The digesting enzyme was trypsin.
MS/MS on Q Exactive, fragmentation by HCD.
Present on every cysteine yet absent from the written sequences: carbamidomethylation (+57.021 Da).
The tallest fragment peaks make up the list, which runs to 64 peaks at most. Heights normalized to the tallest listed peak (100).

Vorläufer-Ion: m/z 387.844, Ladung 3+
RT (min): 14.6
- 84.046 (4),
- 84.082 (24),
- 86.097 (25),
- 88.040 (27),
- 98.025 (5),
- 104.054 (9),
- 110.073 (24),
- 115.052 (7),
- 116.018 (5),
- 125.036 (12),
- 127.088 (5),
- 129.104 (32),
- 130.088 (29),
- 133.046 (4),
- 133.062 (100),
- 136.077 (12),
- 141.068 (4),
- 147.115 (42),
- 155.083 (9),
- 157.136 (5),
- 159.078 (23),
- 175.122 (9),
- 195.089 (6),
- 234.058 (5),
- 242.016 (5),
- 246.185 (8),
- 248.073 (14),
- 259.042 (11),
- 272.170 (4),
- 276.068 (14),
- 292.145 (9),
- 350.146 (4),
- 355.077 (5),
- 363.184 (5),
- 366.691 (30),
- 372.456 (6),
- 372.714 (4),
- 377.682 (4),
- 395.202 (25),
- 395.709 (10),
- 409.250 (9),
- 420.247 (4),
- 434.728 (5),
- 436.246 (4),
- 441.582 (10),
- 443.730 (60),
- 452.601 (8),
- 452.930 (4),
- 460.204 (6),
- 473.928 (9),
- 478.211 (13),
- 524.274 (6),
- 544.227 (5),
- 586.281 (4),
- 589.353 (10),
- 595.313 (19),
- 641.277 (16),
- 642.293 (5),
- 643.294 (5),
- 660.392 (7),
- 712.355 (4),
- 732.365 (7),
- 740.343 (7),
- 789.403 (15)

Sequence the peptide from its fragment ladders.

At charge 3+, a precursor m/z of 387.844 gives a neutral mass of 1160.510 Da.

y series read C-terminus first; origin at water plus a proton (19.018):
y1 147.115: +128.097 = K
y2 246.185: +99.070 = V
y3 409.250: +163.065 = Y
y4 524.274: +115.024 = D
y5 595.313: +71.039 = A
y6 732.365: +137.052 = H
y7 789.403: +57.038 = G
End of the y ladder to MH+: 372.11 = a gap that this step does not resolve

Reading, N- to C-terminus: {372.11}GHADYVK (unresolved stretches are given as masses).

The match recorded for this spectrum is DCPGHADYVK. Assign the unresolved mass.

DC(cam)P accounts for the 372.11 gap (calc. 372.110).
Whole peptide: calculated 1160.492 Da, measured 1160.510.

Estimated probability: 99%
Annotation:
- imm(K-NH3), 84.08
- a1+, 88.04
- imm(H), 110.07
- internal PG-CO, 127.09
- y1-H2O+, 129.10
- y1-NH3+, 130.09
- imm(C(cam)), 133.05
- imm(Y), 136.08
- y1+, 147.12
- internal PG, 155.08
- internal GH, 195.09
- y2+, 246.19
- a2+, 248.07
- b2+, 276.07
- internal PGH, 292.15
- internal PGHA, 363.18
- y6++, 366.69
- y7++, 395.20
- y3+, 409.25
- y8-H2O++, 434.73
- y8++, 443.73
- internal PGHAD, 478.21
- y4+, 524.27
- y5+, 595.31
- internal PGHADY, 641.28
- y6+, 732.37
- y7+, 789.40